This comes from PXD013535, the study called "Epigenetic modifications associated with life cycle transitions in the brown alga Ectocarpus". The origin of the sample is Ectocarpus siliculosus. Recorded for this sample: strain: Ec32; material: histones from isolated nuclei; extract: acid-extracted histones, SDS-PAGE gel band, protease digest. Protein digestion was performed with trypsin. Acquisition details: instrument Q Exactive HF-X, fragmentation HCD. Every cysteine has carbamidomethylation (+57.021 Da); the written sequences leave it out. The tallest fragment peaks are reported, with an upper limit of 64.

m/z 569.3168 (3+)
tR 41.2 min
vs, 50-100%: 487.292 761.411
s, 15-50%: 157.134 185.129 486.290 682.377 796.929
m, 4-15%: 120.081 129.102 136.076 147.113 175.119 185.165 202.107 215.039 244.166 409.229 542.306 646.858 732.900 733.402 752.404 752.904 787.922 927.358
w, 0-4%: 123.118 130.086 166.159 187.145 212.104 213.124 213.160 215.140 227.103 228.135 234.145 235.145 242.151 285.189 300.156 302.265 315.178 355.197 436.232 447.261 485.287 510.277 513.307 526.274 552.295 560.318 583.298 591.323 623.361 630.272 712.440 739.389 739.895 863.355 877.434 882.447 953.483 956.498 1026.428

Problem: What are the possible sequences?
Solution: LAGTAGVRVEELTPHR
How sure: confident, 99%
Alternatives: none

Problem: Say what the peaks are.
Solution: 157.134 -> a2, 175.119 -> y1, 185.129 -> b2, 187.145 -> internal-LT-CO, 215.140 -> internal-LT, 228.135 -> internal-AGV, 242.151 -> b3, 409.229 -> y3, 510.277 -> y4, 623.361 -> y5, 646.858 -> y11^2, 682.377 -> y12^2, 732.900 -> y13^2, 733.402 -> y13^2 13C, 752.404 -> y6, 752.904 -> y14-NH3^2, 761.411 -> y14^2, 787.922 -> y15-H2O^2, 796.929 -> y15^2

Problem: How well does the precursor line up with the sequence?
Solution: We calculate m/z 569.3163, so the error is +0.9 ppm.

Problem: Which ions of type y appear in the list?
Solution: y1, y3, y4, y5, y6, y11, y12, y13, y14 and y15.